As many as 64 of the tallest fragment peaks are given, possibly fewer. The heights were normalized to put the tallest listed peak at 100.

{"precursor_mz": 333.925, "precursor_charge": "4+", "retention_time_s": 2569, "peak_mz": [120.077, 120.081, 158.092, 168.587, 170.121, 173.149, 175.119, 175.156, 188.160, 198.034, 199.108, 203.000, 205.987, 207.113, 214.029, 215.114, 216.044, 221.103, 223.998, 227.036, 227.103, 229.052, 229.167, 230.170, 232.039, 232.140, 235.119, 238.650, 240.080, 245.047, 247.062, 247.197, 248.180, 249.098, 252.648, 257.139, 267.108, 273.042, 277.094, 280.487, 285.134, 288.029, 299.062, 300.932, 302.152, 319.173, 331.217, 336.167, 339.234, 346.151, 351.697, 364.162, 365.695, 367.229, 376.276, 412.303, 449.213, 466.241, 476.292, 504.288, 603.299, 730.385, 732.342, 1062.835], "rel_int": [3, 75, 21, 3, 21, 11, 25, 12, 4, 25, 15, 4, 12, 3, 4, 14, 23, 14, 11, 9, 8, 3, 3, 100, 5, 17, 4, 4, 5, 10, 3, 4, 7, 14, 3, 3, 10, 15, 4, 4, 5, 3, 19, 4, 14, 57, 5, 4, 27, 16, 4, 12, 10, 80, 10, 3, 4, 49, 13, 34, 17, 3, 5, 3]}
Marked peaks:
230.170 → cleaved tag
367.229 → b_1
120.081 → Imm-F
319.173 → y_3
466.241 → y_4
504.288 → b_2
339.234 → a_1
175.119 → y_1
158.092 → y_1-NH3
603.299 → y_5
232.140 → y_2
346.151 → internal HPE-H2O
199.108 → internal PE-CO
249.098 → internal EH-H2O
215.114 → y_2-NH3
302.152 → y_5 2+
476.292 → a_2
364.162 → internal HPE
365.695 → b_4 2+
267.108 → internal EH
227.103 → internal PE
732.342 → y_6
285.134 → internal HF
235.119 → internal HP
449.213 → y_4-NH3
257.139 → internal HF-CO
730.385 → b_4
252.648 → b_2 2+
Interpretation: (tmt)-HHPEHFSGR
Probability correct: 0.99
Next best: nothing close
Modified residues: a TMT 6/10/11-plex tag on the N-terminus
Chemical formula: C56[13C]4H86N19[15N]O15
Intensity explained: 70%
Bond coverage: 8 of 8
Species: Homo sapiens
Residues the ladder does not order: none

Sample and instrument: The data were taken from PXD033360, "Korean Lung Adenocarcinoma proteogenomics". Source species: Homo sapiens. Experimental condition: material: lung tissue; clinical group: never-smoker lung adenocarcinoma without EGFR or ALK alteration; extract: tryptic peptides, high-pH reversed-phase fraction, global proteome; fraction: 2. The peptides result from digestion with trypsin. For these measurements the instrument was Q Exactive and fragmentation was done by HCD.